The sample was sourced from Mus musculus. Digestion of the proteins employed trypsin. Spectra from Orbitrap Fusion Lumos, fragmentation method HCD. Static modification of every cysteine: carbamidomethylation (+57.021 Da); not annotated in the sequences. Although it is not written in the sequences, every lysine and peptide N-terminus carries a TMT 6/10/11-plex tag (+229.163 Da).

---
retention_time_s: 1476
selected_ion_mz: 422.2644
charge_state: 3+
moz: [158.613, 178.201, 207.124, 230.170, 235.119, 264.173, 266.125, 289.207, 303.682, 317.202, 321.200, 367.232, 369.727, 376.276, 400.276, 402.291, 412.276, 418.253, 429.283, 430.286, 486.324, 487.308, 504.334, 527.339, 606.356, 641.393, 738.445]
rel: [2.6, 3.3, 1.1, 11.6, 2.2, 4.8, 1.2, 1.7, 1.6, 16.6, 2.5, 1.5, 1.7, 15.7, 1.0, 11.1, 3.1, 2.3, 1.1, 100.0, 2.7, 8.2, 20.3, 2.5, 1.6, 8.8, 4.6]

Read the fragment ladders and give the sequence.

The uncharged mass of the precursor at m/z 422.2644 (3+) is 1263.771 Da.

y series from the C-terminal end, starting value H2O + H+ (19.018):
y1 376.276: +357.258 = K(+229.16)
y2 504.334: +128.058 = Q
y3 641.393: +137.059 = H
y4 738.445: +97.052 = P
From the last y ion to the whole peptide (MH+): 526.33 = an unassigned stretch

From the N-terminus, the b series, with one proton (1.007) as its origin:
b1 317.202: +316.195 = S with the terminal +229.16
b2 430.286: +113.084 = L/I
b3 527.339: +97.053 = P

SLPPHQK, calculated mass 1263.771 Da, is the peptide that was matched. Telling L from I takes more than these masses.

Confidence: secure, 99%
Matched peaks:
376.28 y1
504.33 y2
641.39 y3
321.20 y3^2
738.45 y4
369.73 y4^2
418.25 y5^2
317.20 b1
430.29 b2
527.34 b3
486.32 y2-H2O
487.31 y2-NH3
412.28 b2-H2O
289.21 a1
402.29 a2
207.12 internal-PH-CO
235.12 internal-PH
266.13 internal-HQ
230.17 tag ion